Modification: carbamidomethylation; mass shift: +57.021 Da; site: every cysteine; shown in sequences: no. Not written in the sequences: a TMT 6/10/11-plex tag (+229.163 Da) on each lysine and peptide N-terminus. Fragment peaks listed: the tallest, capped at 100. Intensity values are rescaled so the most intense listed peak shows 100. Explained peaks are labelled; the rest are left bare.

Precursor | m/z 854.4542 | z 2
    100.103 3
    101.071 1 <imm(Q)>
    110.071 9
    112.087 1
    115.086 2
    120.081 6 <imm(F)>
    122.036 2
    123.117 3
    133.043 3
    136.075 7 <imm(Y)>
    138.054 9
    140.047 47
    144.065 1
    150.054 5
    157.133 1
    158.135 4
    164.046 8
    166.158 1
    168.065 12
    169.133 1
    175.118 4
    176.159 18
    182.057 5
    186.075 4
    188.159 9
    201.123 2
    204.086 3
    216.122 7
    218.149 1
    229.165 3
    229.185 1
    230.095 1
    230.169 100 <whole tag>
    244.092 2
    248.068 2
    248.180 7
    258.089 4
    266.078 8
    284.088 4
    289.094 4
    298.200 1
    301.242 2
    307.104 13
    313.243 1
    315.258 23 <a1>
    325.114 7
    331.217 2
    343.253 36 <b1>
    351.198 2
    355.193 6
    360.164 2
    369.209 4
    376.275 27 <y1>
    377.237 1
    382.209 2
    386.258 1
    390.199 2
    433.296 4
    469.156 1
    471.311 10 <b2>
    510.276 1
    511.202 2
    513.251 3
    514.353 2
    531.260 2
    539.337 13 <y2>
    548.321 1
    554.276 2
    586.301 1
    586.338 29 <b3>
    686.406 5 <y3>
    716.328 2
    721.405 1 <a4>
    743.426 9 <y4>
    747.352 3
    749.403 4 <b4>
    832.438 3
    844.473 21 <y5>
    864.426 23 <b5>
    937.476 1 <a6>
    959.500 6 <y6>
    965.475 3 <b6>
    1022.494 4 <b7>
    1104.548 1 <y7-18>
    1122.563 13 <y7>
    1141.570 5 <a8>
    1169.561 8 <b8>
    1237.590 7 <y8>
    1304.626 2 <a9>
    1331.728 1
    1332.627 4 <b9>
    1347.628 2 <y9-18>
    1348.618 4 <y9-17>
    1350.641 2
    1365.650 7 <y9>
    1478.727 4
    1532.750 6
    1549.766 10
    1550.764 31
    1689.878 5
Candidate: IQDYDTGFYK
Estimated confidence: 99%
PTMs: only the fixed ones
Elemental formula: C74[13C]8H120N14[15N]2O23
Theoretical neutral mass: 1706.8921 Da
Explained intensity: 53%
Bonds covered: 9 of 9
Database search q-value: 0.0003
Protein match: NEDD8-activating enzyme E1 catalytic subunit (NEMVEDRAFT_v1g103714, A7S3Z1)
Residues the ladder does not order: none

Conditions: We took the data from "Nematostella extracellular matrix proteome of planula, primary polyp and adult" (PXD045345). Sample species: Nematostella vectensis. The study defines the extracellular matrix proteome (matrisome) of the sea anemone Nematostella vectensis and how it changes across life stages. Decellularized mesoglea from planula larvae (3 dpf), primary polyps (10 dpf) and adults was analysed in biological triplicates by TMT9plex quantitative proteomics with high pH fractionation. Experimental condition: material: decellularized mesoglea (extracellular matrix). enzyme=trypsin. For these measurements the instrument was Q Exactive.